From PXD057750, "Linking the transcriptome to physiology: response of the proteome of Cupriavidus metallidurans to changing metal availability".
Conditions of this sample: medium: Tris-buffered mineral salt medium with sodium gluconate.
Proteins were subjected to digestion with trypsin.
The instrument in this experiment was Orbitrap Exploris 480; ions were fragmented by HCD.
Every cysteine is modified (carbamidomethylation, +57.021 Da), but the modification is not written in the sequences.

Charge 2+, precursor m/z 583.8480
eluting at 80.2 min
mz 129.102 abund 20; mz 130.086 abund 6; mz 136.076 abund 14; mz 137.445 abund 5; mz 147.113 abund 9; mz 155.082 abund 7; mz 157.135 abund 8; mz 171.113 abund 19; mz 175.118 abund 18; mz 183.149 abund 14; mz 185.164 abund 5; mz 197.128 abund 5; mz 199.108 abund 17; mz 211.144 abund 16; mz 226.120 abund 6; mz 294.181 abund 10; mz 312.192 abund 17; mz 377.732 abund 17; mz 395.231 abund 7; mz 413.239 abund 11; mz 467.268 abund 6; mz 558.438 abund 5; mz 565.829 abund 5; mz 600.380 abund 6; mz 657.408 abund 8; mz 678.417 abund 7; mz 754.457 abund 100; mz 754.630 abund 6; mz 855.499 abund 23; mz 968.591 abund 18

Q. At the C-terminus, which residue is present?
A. R, arginine.

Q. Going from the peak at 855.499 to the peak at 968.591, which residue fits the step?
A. The two peaks differ by 113.092; this matches leucine or isoleucine (L/I), residue mass 113.084.

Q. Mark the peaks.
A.
int. PG: 155.082
a2: 171.113
y1: 175.118
int. PL-CO: 183.149
b2: 199.108
int. PL: 211.144
int. PGA: 226.120
b3-H2O: 294.181
b3: 312.192
y8^2: 377.732
b4-H2O: 395.231
b4: 413.239
y6: 600.380
y7: 657.408
y8: 754.457
y9: 855.499
y10: 968.591

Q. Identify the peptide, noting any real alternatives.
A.
1. TPLTPGALAGIR - 0.99